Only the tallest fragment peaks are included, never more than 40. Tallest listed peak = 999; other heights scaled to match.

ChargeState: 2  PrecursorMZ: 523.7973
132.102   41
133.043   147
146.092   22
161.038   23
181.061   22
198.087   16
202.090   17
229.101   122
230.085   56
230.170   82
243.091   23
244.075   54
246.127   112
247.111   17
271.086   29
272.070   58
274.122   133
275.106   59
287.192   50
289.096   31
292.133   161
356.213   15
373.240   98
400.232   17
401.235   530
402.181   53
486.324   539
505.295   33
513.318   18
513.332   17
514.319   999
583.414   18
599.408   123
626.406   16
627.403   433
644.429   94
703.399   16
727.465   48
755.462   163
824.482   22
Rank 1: [TMT6plex]-GNLLQC[Carbamidomethyl]I 0.99
PTMs: a TMT 6/10/11-plex tag on the N-terminus and carbamidomethylation on C6; Chemical formula: C42[13C]4H80N11[15N]O13S; Monoisotopic mass: 1045.5793 Da; Precursor error: +0.7 ppm; Explained intensity: 80%; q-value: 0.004; Protein match: Fibronectin (FN1, P02751); Species: Homo sapiens; Observed mass: 1045.580 Da; Peptide ends: one end was not made by the enzyme; Stretches of unproven order: none
Assigned peaks:
132.102,y1
292.133,y2
287.192,b1
401.235,b2
514.319,b3
627.403,b4
755.462,b5
274.122,y2-18
402.181,y3-18
373.240,a2
486.324,a3
599.408,a4
727.465,a5
289.096,internal QC[Carbamidomethyl]
133.043,imm. C(cam)
230.170,cleaved tag

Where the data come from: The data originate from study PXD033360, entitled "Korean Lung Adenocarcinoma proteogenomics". The sample was sourced from Homo sapiens. The sample: material: lung tissue; clinical group: never-smoker lung adenocarcinoma without EGFR or ALK alteration; extract: tryptic peptides, high-pH reversed-phase fraction, global proteome; fraction: 4. The protein sample was treated with trypsin for digestion. Instrument: Q Exactive, HCD.